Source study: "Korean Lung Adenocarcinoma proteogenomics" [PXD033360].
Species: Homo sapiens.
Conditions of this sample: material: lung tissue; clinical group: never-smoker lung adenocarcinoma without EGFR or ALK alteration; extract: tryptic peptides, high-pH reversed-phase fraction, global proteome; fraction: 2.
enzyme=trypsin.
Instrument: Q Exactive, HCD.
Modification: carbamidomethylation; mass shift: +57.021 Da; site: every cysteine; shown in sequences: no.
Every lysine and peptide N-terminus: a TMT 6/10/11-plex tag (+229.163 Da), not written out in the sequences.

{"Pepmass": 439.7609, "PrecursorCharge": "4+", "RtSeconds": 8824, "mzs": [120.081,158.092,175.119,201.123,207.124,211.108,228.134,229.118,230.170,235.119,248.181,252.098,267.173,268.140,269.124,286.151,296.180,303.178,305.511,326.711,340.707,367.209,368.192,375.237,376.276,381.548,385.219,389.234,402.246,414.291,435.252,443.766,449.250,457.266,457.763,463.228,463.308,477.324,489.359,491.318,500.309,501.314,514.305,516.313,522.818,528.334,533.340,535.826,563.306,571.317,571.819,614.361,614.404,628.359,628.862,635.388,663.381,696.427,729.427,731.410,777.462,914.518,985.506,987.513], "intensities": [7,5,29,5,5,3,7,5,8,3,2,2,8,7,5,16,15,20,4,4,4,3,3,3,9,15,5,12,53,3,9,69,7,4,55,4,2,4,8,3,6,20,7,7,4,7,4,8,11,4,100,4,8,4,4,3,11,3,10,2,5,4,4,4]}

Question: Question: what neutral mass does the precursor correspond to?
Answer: Neutral mass: 1755.014 Da; formula: (m/z − 1.00728) × 4.

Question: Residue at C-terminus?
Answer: Arginine [R].

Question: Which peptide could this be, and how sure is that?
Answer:
  FRFPHIDLVVQR (prob. 0.99)

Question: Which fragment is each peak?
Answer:
y1 175.119
y2 303.178
y3 402.246
y4 501.314
y5 614.404
y6 729.427
b2 533.340
b2^2+ 267.173
b3^2+ 340.707
b4 777.462
b4^2+ 389.234
b5 914.518
b5^2+ 457.763
b5^3+ 305.511
b6^2+ 514.305
b7^2+ 571.819
b7^3+ 381.548
b8^2+ 628.359
y1-NH3 158.092
y2-NH3 286.151
y3-NH3 385.219
b2-NH3 516.313
b3-NH3 663.381
b5-NH3^2+ 449.250
b7-NH3^2+ 563.306
internal ID-CO 201.123
internal PH-CO 207.124
internal VQ 228.134
internal ID 229.118
internal PH 235.119
internal PHID 463.228
imm F 120.081
tag ion 230.170
b8^2+ isotope 628.862

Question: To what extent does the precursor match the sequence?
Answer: The m/z calculates to 439.7610, so the error is -0.1 ppm.

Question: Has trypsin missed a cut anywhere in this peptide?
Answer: The peptide has 1, after R2.